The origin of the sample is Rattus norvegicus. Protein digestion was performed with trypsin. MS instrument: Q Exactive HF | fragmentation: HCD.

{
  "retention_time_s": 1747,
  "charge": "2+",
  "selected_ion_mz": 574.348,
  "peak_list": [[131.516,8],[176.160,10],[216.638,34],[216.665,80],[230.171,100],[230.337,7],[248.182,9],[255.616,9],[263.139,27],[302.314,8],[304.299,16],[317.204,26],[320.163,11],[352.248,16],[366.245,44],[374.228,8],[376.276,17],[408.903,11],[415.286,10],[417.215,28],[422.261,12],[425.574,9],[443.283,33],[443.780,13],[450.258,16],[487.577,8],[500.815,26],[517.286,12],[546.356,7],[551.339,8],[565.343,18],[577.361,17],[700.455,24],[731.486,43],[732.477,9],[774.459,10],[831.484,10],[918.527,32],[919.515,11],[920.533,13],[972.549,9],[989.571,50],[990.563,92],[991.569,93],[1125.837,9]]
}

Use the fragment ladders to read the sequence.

With m/z 574.348 and charge 2+, the precursor has a neutral mass of 1146.681 Da.

Reading the y ions from the C-terminus, with water plus a proton (19.018) as the start:
y2 263.139: +244.121 = a gap consistent with F + P, or L/I + M
y3 320.163: +57.024 = G
y4 417.215: +97.052 = P
y5 774.459: +357.244 = K(+229.16)
y6 831.484: +57.025 = G
Final y -> MH+: 316.20 = S with the terminal +229.16

b ladder, starting at 1.007 for a proton, read from the N-terminus:
b1 317.204: +316.197 = S with the terminal +229.16
b2 374.228: +57.024 = G
b3 731.486: +357.258 = K(+229.16)

These steps get as far as (+229.16)-SGK(+229.16)PG<244.121>, leaving the gaps open.

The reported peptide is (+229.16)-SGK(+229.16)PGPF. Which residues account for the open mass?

244.121 Da is PF, whose residues add up to 244.121.
Calculated mass 1146.680 Da; observed 1146.681 Da.

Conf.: 0.98
Fragment ions: 230.17 whole tag, 263.14 y2+, 317.20 b1+, 320.16 y3+, 374.23 b2+, 417.22 y4+, 443.28 b5++, 565.34 precursor-H2O++, 731.49 b3+, 774.46 y5+, 831.48 y6+